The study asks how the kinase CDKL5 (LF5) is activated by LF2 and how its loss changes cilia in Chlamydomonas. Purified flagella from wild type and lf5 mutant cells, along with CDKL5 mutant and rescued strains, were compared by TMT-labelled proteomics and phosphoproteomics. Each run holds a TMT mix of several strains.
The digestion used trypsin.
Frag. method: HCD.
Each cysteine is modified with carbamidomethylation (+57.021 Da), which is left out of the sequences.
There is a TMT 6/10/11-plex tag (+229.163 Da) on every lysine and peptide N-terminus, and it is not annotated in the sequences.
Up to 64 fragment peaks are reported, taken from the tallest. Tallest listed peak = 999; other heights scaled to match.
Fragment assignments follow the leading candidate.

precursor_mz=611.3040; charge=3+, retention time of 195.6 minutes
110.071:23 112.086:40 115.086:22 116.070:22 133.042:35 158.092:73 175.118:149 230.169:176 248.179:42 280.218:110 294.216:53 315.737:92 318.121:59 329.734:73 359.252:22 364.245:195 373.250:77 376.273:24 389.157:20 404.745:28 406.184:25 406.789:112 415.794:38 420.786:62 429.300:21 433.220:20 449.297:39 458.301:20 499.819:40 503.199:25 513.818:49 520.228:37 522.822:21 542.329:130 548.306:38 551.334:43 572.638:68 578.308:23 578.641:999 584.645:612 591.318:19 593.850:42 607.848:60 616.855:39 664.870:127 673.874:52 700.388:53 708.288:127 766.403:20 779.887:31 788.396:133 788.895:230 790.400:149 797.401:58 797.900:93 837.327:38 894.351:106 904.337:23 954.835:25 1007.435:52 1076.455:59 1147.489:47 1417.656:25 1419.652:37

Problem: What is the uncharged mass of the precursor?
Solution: 1830.890 Da, i.e. (m/z − 1.00728) × 3.

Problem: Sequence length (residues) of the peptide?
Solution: It contains 12 residues.

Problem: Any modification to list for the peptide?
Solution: Yes, as follows: phosphorylation on S3.

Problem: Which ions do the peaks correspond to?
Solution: y1+ (175.118) | y3+ (406.184) | y4+ (520.228) | y6+ (708.288) | y7+ (837.327) | y8+ (894.351) | y9+ (1007.435) | b1++ (294.216) | b2++ (329.734) | b7++ (591.318) | y1-NH3+ (158.092) | y2-NH3+ (318.121) | y3-NH3+ (389.157) | y4-NH3+ (503.199) | y10-H3PO4+ (1076.455) | y11-H3PO4+ (1147.489) | b3-H3PO4++ (364.245) | b4-H3PO4++ (420.786) | b5-H3PO4++ (449.297) | b6-H3PO4++ (513.818) | b7-H3PO4++ (542.329) | b8-H3PO4++ (607.848) | b9-H3PO4++ (664.870) | b10-H3PO4++ (700.388) | p-H3PO4+++ (578.641) | imm R-NH3 (112.086) | imm C(cam) (133.042) | intact tag (230.169)

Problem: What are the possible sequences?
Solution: KAS[Phospho]LGEGMNACR
Confidence: confident
Other candidates: none in contention

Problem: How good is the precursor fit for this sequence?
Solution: The error is +0.8 ppm, given a calculated m/z of 611.3035.